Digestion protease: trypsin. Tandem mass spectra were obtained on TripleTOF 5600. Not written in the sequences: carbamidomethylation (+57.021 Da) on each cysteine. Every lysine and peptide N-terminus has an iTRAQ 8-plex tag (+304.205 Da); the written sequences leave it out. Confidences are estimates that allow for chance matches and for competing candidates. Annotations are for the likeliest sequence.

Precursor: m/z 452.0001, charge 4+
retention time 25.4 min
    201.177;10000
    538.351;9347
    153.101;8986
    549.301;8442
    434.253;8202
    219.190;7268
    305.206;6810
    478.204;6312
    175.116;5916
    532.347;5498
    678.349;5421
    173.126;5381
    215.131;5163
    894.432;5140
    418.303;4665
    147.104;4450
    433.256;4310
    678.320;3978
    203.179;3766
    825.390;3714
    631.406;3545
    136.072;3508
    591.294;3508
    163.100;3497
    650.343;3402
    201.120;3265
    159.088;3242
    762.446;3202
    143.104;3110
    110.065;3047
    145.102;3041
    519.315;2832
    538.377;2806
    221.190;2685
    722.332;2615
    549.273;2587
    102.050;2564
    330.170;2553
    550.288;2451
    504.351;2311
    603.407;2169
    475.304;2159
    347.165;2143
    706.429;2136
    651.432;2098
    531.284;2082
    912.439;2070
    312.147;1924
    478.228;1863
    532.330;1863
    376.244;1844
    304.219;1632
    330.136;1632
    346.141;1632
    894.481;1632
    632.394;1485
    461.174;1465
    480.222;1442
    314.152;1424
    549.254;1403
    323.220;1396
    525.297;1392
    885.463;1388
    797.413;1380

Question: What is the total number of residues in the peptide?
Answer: Length: 10 residues.

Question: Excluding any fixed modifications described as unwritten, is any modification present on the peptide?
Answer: Modifications to report: none.

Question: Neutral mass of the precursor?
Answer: The expression (m/z − 1.00728) × 4 evaluates to 1803.971 Da.

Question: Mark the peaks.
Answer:
434.253 → b1
538.351 → y2
549.273 → b2
651.432 → y3
678.320 → b3
825.390 → b4
912.439 → b5

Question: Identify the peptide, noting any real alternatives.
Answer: {"EDEFSLELSK": 0.99}

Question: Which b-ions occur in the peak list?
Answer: b1, b2, b3, b4 and b5.

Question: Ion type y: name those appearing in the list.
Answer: y2 and y3.

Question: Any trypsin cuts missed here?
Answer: It has none.

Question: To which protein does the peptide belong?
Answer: Glycerol-3-phosphate acyltransferase RAM2 (Ahy_B09g098433, A0A444XR76), residues 806 to 815; it is shared, with other genes numbering 2.